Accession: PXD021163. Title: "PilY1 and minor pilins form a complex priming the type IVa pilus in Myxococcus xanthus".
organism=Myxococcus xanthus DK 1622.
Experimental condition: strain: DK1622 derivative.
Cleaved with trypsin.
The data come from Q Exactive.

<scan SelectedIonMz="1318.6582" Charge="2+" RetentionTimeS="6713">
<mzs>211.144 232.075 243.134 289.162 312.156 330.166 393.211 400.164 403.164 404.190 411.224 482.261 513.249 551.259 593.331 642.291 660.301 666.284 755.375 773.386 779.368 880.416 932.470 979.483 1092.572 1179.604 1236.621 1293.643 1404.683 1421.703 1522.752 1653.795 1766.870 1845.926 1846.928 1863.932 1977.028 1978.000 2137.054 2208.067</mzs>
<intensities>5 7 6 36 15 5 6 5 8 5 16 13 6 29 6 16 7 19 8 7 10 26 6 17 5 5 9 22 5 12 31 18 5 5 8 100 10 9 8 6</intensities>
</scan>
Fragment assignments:
- y2, 289.162
- y3, 404.190
- y4, 551.259
- y5, 666.284
- y6, 779.368
- y7, 880.416
- y8, 979.483
- y9, 1092.572
- y10, 1179.604
- y11, 1236.621
- y12, 1293.643
- y13, 1421.703
- y14, 1522.752
- y15, 1653.795
- y16, 1766.870
- y17, 1863.932
- y17++, 932.470
- y18, 1977.028
- y19, 2137.054
- y20, 2208.067
- b2, 243.134
- b3, 330.166
- b6, 660.301
- b7, 773.386
- y13-NH3, 1404.683
- y17-H2O, 1845.926
- b3-H2O, 312.156
- b4-H2O, 411.224
- b5-H2O, 482.261
- b6-H2O, 642.291
- b7-H2O, 755.375
- int(LP), 211.144
- int(AC[Carbamidomethyl]), 232.075
- y17-H2O 13C, 1846.928
Candidate peptides:
- ELSVAC[Carbamidomethyl]LPLMTQGGSIVTLDFDNR (99%)
Modifications: carbamidomethylation on C6
Molecular formula: C113H186N30O38S2
Calculated mass: 2635.2986 Da
Precursor mass error: +1.2 ppm
Explained intensity: 93%
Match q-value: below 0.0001
Organism: Myxococcus xanthus
Neutral mass: 2635.302 Da
Order not shown by the fragments: E1-L2, N23-R24